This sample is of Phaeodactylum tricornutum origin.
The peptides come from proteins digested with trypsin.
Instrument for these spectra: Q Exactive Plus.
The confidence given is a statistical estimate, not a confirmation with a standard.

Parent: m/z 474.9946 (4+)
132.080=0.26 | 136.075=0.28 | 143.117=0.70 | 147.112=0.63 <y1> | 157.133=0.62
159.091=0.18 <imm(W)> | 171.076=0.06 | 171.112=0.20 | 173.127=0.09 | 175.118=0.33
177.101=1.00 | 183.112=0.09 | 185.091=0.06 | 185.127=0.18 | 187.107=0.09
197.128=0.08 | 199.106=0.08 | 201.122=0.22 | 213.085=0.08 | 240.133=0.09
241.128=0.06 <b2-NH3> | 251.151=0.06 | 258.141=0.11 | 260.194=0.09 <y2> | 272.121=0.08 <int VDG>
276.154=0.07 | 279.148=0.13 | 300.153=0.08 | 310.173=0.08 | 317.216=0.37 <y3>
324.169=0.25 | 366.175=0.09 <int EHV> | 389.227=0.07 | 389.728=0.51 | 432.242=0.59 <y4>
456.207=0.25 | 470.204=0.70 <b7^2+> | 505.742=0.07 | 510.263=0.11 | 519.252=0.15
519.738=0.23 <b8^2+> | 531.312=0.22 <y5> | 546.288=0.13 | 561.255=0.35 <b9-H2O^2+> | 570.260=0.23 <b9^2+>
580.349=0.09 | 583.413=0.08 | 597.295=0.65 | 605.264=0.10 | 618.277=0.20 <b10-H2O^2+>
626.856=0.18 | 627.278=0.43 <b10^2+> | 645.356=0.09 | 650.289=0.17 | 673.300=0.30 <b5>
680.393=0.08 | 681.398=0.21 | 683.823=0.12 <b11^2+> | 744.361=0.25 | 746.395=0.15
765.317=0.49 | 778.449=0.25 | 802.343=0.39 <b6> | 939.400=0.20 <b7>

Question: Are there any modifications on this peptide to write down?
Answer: No, none to report.

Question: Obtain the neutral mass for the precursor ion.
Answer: The m/z less the proton mass (1.00728), all multiplied by 4, is 1895.949 Da.

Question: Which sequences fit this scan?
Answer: TRWNDEHVTNLVDGIK
How sure: firm, 99%

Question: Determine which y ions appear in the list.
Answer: y1, y2, y3, y4 and y5.

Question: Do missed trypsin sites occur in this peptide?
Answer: The chain stayed uncut after R2, which makes 1.